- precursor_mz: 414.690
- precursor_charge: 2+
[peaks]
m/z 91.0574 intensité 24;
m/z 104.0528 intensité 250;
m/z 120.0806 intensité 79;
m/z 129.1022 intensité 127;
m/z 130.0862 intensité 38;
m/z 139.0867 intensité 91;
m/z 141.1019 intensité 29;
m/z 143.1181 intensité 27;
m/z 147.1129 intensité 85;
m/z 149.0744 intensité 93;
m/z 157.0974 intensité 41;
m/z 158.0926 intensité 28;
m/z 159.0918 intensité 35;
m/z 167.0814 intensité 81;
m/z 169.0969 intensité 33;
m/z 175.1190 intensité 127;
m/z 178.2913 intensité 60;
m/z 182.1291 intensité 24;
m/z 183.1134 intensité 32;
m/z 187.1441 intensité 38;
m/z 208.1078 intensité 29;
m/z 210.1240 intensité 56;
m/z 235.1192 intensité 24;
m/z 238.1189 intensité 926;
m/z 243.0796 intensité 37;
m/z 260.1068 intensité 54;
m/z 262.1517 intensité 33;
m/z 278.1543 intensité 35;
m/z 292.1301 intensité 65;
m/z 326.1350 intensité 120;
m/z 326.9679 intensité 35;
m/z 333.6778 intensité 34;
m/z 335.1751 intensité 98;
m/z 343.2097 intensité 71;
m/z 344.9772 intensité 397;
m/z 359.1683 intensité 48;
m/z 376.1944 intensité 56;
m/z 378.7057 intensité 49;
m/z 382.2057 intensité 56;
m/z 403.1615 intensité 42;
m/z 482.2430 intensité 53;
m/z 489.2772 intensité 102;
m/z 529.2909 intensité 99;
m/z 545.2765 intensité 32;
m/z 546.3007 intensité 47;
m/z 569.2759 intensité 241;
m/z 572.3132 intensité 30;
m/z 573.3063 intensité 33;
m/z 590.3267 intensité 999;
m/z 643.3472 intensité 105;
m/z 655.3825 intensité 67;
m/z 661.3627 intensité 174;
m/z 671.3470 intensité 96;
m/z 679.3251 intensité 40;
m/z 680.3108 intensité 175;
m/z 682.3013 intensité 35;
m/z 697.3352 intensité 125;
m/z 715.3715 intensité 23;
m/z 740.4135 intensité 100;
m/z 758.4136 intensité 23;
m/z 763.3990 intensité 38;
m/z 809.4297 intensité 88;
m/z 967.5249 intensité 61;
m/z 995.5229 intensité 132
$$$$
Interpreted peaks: 104.0528 (imm M), 120.0806 (imm F), 129.1022 (y1-H2O+), 130.0862 (y1-NH3+), 147.1129 (y1+), 243.0796 (b2-NH3+), 260.1068 (b2+), 278.1543 (y2+), 292.1301 (SFG internal), 335.1751 (y3+), 482.2430 (y4+), 569.2759 (y5+), 679.3251 (y6-H2O+), 680.3108 (y6-NH3+), 697.3352 (y6+)
Ranked matches:
  MQSFGMK 99%
PTMs: none
Formula: C35H57N9O10S2
Calculated monoisotopic mass: 827.3670 Da
Intensity explained: 23%
Backbone bonds with an ion: 6 of 6

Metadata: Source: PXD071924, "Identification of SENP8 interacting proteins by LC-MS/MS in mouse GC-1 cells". The sample derives from Mus musculus. Recorded for this sample: strain: GC-1 spermatogonial cell line; material: cell lysate; genotype: Flag-SENP8 overexpression; extract: anti-Flag immunoprecipitation, in-gel digest. Enzyme used for proteolysis: trypsin. Mass spectrometer: Orbitrap Fusion Lumos. Fragment peaks have been charge-reduced to 1+ wherever their charge could be determined.